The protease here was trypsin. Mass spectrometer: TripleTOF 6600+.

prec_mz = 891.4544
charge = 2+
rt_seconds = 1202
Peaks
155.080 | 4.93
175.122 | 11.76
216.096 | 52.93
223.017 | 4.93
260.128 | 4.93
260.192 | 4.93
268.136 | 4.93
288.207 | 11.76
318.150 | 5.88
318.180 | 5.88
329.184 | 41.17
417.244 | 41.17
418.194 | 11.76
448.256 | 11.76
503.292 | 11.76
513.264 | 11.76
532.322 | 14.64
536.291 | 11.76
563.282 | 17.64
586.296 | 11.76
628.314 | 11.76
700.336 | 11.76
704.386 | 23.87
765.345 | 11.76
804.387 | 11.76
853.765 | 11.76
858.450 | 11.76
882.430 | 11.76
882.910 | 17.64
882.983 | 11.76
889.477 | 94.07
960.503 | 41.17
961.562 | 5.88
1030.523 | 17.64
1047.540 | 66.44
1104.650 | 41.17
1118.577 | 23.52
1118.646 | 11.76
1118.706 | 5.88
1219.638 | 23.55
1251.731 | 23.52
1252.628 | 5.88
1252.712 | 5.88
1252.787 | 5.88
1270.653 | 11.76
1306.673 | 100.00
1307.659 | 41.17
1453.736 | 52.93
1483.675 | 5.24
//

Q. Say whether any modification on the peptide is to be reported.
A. None.

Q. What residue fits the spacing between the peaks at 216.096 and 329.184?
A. The step is 113.088; leucine or isoleucine (L/I) has residue mass 113.084 and matches it.

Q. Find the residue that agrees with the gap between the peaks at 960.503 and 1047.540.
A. The gap is 87.037, which matches serine (S), residue mass 87.032.

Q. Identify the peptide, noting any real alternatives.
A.
1. SQIFSTASAGQTSVEIR (99%)

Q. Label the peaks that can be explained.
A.
175.122 y1
216.096 b2
288.207 y2
329.184 b3
417.244 y3
563.282 b5
704.386 y6
804.387 b8-H2O
889.477 y8
960.503 y9
1030.523 y10-NH3
1047.540 y10
1118.577 y11
1219.638 y12
1306.673 y13
1453.736 y14

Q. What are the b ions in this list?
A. b2, b3 and b5.

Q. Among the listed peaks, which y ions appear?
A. y1, y2, y3, y6, y8, y9, y10, y11, y12, y13 and y14.

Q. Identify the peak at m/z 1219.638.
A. The ion at m/z 1219.638 is y12, corresponding to the last 12 residues (TASAGQTSVEIR), charge 1+.